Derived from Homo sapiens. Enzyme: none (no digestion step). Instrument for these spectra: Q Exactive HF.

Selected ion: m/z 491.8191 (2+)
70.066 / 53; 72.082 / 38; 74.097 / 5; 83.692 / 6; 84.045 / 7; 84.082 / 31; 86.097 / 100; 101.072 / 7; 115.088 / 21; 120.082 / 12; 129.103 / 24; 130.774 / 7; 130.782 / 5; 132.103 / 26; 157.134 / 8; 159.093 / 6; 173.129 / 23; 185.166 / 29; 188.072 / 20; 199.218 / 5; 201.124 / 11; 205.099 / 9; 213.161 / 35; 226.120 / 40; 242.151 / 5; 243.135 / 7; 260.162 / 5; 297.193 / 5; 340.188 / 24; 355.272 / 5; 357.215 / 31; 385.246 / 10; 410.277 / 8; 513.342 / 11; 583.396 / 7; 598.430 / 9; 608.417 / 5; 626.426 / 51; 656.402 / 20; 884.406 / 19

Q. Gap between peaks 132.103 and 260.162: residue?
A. The difference is 128.059, which corresponds to glutamine (Q), residue mass 128.059.

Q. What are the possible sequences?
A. KIISALPQL, secure, 99%

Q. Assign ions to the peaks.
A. 86.097 imm. L/I, 70.066 imm. P, 626.426 b6, 226.120 int(PQ), 357.215 y3, 84.082 imm. K-NH3, 132.103 y1, 340.188 y3-NH3, 173.129 int(IS-CO), 201.124 int(IS), 513.342 b5, 385.246 int(IISA), 598.430 a6, 243.135 y2-NH3, 84.045 imm. Q-NH3, 101.072 imm. Q, 260.162 y2, 242.151 y2-H2O, 355.272 b3, 608.417 b6-H2O

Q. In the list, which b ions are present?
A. b3, b5 and b6.

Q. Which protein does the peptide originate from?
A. Sec1 family domain-containing protein 2 (SCFD2, Q8WU76), residues 292 to 300.

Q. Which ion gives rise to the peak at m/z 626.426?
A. That peak, m/z 626.426, is b6: the first 6 residues (KIISAL), charge 1+.